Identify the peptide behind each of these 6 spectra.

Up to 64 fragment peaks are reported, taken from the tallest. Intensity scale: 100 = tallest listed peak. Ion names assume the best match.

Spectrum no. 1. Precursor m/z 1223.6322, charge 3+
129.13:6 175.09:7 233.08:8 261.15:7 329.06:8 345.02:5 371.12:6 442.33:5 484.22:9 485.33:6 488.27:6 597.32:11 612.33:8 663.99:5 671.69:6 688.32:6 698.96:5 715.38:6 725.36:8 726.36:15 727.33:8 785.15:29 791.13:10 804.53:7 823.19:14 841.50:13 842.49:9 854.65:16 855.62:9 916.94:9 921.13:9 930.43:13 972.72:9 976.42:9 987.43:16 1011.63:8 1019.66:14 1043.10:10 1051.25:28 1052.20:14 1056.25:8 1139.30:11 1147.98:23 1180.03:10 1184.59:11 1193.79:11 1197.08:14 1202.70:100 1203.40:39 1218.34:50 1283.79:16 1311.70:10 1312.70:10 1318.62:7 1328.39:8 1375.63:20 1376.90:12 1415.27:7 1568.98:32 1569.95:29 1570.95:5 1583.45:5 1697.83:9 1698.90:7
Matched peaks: {"y1": 175.09, "a2": 233.08, "b2": 261.15, "y3": 345.02, "y17++": 785.15, "b15++": 823.19, "y9": 841.50, "y9 iso1": 842.49, "b17++": 930.43, "b8": 976.42, "y11": 1011.63, "b19++": 1051.25, "y24++": 1147.98, "b22-H2O++": 1184.59, "b22++": 1193.79, "y25-H2O++": 1202.70, "y14": 1283.79, "y27++": 1318.62, "b12": 1375.63, "y17": 1568.98, "y17 iso1": 1569.95, "y18": 1697.83, "y18 iso1": 1698.90}
Sequence: M[Oxidation]IEDAERDGTLKPGDTIIEPTSGNTGIGLALAAAVR
Confidence: 0.90
Other contenders: none

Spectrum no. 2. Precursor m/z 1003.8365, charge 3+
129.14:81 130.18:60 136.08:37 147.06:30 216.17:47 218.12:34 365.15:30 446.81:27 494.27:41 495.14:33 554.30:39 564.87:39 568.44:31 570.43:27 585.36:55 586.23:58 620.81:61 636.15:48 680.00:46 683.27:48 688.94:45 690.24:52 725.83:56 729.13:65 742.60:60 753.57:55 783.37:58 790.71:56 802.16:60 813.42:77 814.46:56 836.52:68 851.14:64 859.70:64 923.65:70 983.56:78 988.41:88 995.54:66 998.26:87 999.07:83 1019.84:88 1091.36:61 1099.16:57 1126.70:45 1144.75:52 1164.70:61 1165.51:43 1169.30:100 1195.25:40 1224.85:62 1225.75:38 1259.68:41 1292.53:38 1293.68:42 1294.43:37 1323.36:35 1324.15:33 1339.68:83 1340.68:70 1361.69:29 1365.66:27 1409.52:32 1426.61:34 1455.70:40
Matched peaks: {"y1-H2O": 129.14, "Y immonium": 136.08, "y1": 147.06, "y2": 218.12, "y3": 365.15, "y4": 494.27, "b5": 570.43, "b10++": 585.36, "b11++": 620.81, "b7": 813.42, "b15++": 859.70, "b16++": 923.65, "b17++": 988.41, "y19++": 1099.16, "y10": 1164.70, "y10 iso1": 1165.51, "y11": 1292.53, "b23++": 1323.36, "b12": 1339.68, "b12 iso1": 1340.68, "b13": 1426.61, "y12": 1455.70}
Sequence: GERLNQDQLDAVSKYQEVTNNLEFAK
Confidence: 0.99
Other contenders: none

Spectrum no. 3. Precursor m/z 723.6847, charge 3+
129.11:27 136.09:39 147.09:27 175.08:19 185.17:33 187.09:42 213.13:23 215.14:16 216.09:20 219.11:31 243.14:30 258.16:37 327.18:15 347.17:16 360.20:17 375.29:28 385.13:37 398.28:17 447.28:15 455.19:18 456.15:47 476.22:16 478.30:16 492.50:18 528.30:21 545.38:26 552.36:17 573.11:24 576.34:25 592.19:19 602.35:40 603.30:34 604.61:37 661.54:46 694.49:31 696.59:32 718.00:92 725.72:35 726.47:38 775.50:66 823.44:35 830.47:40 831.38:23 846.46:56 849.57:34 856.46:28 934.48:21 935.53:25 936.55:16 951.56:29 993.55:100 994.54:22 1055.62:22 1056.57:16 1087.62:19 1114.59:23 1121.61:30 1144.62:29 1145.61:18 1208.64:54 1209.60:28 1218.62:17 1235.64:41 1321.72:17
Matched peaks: {"y1-H2O": 129.11, "y1": 147.09, "b2": 216.09, "b5-H2O": 455.19, "y4": 478.30, "y10++": 576.34, "a6": 592.19, "b6-H2O": 602.35, "y11++": 604.61, "y12++": 661.54, "p-H2O+++": 718.00, "y13++": 725.72, "y14++": 775.50, "b16++": 846.46, "y8": 935.53, "y8 iso1": 936.55, "y11": 1208.64, "y11 iso1": 1209.60, "y12": 1321.72}
Sequence: QSGEAFVELGSEDDVKM[Oxidation]ALK
Confidence: 0.90
Other contenders: none

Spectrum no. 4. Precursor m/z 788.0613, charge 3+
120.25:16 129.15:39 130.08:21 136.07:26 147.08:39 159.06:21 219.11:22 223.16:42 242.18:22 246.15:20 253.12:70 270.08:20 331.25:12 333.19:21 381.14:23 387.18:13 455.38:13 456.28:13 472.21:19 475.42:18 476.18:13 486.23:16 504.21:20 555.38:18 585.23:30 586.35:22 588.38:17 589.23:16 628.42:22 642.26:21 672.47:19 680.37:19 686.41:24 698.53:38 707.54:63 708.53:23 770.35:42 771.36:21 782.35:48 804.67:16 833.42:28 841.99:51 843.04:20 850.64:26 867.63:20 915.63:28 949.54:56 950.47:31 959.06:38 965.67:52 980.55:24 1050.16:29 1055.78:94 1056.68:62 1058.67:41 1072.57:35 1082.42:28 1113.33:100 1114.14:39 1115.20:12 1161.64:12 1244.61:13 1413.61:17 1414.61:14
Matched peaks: {"F immonium": 120.25, "y1-H2O": 129.15, "y1": 147.08, "y2": 246.15, "b2": 253.12, "y3": 333.19, "b4": 381.14, "b13+++": 472.21, "y9++": 475.42, "b11++": 628.42, "y6": 680.37, "b13++": 707.54, "p-H2O+++": 782.35, "b16++": 841.99, "b17++": 915.63, "y9": 949.54, "y9 iso1": 950.47, "b18++": 959.06, "b20-H2O++": 1050.16, "y20++": 1055.78, "y21++": 1113.33, "b13": 1413.61, "b13 iso1": 1414.61}
Sequence: HDGAFLIRESESAPGDFSLSVK
Confidence: 0.99
Other contenders: none

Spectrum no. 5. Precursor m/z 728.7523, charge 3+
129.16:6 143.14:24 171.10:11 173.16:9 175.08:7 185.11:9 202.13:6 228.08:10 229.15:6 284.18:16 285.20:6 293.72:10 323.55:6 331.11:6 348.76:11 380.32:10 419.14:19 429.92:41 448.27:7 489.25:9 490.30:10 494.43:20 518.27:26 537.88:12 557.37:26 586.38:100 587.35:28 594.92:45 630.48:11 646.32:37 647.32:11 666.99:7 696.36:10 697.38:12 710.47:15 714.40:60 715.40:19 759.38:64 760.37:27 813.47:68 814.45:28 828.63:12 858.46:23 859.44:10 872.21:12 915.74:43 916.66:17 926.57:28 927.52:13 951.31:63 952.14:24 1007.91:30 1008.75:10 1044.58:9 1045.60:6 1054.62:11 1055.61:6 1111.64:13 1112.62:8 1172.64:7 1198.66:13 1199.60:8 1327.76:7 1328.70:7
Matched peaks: {"y1-H2O": 129.16, "a2": 143.14, "b2": 171.10, "b3": 284.18, "y4": 448.27, "y11++": 586.38, "y16++": 828.63, "y17++": 872.21, "y18++": 915.74, "y19++": 951.31, "y20++": 1007.91, "y10": 1044.58, "y10 iso1": 1045.60, "y11": 1172.64}
Sequence: GIIASSVGTILKSCGLHVTSIK
Confidence: 0.90
Other contenders: none

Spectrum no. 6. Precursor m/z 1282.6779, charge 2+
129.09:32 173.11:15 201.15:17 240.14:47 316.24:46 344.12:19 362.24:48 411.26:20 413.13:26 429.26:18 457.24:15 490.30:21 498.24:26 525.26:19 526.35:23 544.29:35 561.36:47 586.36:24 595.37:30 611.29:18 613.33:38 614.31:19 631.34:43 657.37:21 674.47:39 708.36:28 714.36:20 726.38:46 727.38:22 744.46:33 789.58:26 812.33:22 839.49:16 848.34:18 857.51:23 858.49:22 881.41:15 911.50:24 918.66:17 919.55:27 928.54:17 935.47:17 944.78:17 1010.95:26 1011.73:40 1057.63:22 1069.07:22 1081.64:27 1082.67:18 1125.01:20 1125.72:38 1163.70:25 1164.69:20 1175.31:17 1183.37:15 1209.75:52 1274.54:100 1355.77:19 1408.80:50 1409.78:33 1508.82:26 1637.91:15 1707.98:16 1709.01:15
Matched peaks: {"y1-H2O": 129.09, "a2": 173.11, "b2": 201.15, "b3": 316.24, "y3": 362.24, "b4-H2O": 411.26, "b4": 429.26, "y4": 490.30, "b5-H2O": 526.35, "b5": 544.29, "y5": 561.36, "b6-H2O": 613.33, "b6-H2O iso1": 614.31, "b6": 631.34, "y6-NH3": 657.37, "y6": 674.47, "b7-H2O": 726.38, "b7-H2O iso1": 727.38, "b7": 744.46, "y7": 789.58, "b8-H2O": 839.49, "b8": 857.51, "y8": 918.66, "b9": 928.54, "b10": 1057.63, "y9": 1081.64, "y9 iso1": 1082.67, "y10": 1209.75, "p-NH3++": 1274.54, "b13": 1355.77, "y12": 1408.80, "y12 iso1": 1409.78, "y15": 1707.98, "y15 iso1": 1709.01}
Sequence: SLDLDSIIAEVKAQYEDIAQKSK
Confidence: 0.99
Other contenders: none

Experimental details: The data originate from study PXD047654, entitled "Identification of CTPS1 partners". The sample was prepared from Homo sapiens. enzyme=trypsin. Instrument used: Orbitrap Fusion. Fragmentation used: HCD. The fragment scans are low resolution (about ±0.5 m/z).